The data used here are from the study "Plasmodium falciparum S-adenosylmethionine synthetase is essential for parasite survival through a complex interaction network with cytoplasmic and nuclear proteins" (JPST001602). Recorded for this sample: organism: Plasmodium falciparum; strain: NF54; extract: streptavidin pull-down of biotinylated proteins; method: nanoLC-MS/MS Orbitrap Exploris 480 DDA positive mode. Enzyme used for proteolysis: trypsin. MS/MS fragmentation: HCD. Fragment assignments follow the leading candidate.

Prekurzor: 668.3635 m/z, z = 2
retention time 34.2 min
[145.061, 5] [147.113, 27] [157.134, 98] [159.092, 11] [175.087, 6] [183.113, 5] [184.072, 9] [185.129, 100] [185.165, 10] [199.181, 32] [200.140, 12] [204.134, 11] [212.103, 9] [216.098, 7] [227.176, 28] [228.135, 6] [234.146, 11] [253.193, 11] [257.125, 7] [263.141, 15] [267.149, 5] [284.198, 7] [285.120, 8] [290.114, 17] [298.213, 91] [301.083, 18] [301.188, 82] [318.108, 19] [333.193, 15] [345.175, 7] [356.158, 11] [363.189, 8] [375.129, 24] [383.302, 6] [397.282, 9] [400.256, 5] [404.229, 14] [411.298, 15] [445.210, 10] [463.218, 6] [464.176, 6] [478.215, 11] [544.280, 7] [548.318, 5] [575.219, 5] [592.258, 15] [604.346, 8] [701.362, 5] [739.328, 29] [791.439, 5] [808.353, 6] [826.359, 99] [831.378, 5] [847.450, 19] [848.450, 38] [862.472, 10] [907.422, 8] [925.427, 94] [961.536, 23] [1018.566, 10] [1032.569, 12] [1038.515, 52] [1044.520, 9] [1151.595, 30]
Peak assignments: {"y_1": 147.113, "a_2": 157.134, "b_2": 185.129, "int. IL-CO": 199.181, "int. IL": 227.176, "y_2": 234.146, "b_3": 298.213, "y_3-H2O": 345.175, "y_3": 363.189, "a_4": 383.302, "b_4": 411.298, "y_8 2+": 463.218, "int. SFND": 464.176, "y_4": 478.215, "y_5": 592.258, "y_6": 739.328, "y_7-H2O": 808.353, "y_7": 826.359, "y_8-H2O": 907.422, "y_8": 925.427, "y_9": 1038.515, "y_10": 1151.595}
Potential peptides:
1. AILLVSFNDESK (99%)
Modified residues: none
Elemental formula: C60H98N14O20
Error: +3.2 ppm
Matched intensity: 59%
Bonds covered: 10 of 11
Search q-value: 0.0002
Neutral mass: 1334.712 Da